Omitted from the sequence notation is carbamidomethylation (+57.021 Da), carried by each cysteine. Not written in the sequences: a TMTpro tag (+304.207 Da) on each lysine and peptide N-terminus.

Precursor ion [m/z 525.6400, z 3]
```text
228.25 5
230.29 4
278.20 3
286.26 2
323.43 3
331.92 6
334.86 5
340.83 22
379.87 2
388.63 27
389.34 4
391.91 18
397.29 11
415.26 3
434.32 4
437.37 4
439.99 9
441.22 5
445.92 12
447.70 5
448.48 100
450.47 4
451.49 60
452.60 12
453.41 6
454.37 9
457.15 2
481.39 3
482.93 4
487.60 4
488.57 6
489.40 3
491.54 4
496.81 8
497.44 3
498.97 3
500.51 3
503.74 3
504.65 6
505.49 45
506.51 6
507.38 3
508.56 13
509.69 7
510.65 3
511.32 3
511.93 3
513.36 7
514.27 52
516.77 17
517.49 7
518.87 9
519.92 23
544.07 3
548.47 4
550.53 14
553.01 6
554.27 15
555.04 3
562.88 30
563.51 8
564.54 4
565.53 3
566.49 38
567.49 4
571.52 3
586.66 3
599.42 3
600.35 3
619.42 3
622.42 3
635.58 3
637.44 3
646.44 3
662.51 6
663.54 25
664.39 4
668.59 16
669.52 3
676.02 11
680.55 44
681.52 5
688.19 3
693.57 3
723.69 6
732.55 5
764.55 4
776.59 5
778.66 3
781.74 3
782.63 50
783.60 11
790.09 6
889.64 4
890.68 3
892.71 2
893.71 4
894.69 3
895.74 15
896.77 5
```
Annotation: 451.49: y(1), 566.49: y(2), 680.55: y(3), 340.83: y(3)²⁺, 397.29: y(4)²⁺, 454.37: y(5)²⁺, 668.59: b(3), 782.63: b(4), 391.91: b(4)²⁺, 895.74: b(5), 448.48: b(5)²⁺, 562.88: b(7)²⁺, 663.54: y(3)-NH3, 388.63: y(4)-H2O²⁺, 505.49: b(2) or b(6)²⁺, 519.92: p-H2O³⁺, 452.60: y(1)+i, 567.49: y(2)+i, 664.39: y(3)-NH3+i, 669.52: b(3)+i, 681.52: y(3)+i, 783.60: b(4)+i, 896.77: b(5)+i
Best candidate: TVYNLNDK
Confidence: 99%
Next best: -
Molecular formula: C58[13C]14H117N13[15N]4O21; Cleavages seen: 5 of 7; Protein match: DNA ligase 3 (LIG3, P49916); Position in protein: 317-324; Organism: Homo sapiens; Residues the ladder does not order: T1-Y3

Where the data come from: Source organism: Homo sapiens. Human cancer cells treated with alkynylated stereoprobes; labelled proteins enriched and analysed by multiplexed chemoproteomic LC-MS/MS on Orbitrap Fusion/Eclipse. Sample conditions: strain: Ramos; material: cells. The sample was digested using trypsin. Fragmented using CID. Fragment masses are of low resolution, good to about 0.5 m/z.